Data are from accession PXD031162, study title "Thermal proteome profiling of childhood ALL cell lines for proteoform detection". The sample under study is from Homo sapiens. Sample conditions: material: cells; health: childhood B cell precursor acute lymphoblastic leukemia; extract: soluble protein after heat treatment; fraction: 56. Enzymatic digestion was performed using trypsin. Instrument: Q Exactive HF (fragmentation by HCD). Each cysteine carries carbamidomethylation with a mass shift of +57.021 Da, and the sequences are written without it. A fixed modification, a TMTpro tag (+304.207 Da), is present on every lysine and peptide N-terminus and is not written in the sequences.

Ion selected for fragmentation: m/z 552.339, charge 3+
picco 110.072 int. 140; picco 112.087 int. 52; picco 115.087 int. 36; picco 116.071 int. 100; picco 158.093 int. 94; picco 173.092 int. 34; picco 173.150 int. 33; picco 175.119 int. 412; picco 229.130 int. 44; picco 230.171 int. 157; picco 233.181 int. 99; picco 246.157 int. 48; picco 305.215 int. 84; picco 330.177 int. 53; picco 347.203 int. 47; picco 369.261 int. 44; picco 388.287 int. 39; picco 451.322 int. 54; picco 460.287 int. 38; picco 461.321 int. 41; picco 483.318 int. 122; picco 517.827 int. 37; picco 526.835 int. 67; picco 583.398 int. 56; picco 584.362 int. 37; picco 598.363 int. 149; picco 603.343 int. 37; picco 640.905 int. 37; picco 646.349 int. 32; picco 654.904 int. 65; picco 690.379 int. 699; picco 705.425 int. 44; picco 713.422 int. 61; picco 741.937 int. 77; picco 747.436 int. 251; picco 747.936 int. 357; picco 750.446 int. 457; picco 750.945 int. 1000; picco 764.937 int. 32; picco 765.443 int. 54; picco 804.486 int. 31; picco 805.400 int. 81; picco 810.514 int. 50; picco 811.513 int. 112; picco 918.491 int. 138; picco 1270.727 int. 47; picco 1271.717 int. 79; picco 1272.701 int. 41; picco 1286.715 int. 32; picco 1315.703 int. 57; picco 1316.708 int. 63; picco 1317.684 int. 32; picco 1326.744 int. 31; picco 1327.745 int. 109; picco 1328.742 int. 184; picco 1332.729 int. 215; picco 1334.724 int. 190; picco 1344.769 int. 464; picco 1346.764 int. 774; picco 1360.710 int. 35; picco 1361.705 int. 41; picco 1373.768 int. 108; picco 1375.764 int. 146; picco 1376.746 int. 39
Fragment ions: 175.12 (y1 +R) | 246.16 (y2 +A) | 347.20 (y3 +T) | 460.29 (y4 +L) | 603.34 (y5 +E[Methyl]) | 690.38 (y6 +S) | 805.40 (y7 +D) | 918.49 (y8 +L) | 369.26 (b1^2 +K) | 483.32 (b3^2 +LD) | 526.84 (b4^2 +S) | 598.36 (b5^2 +E[Methyl]) | 654.90 (b6^2 +L) | 705.43 (b7^2 +T) | 158.09 (y1-NH3) | 229.13 (y2-NH3) | 330.18 (y3-NH3) | 517.83 (b4-H2O^2) | 112.09 (immonium R-NH3) | 305.22 (cleaved tag)
Rank 1: KLDSE[Methyl]LTAR
Reliability: 0.90
Formula: C60[13C]14H129N15[15N]4O22
Calculated mass: 1653.9911 Da
Intensity explained: 28%
Bond coverage: 8 of 8
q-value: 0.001
Protein: Protein diaphanous homolog 1 (DIAPH1, O60610)
Residues: 487-495
Taxon: Homo sapiens
Neutral mass: 1653.995 Da
Residues the ladder does not order: none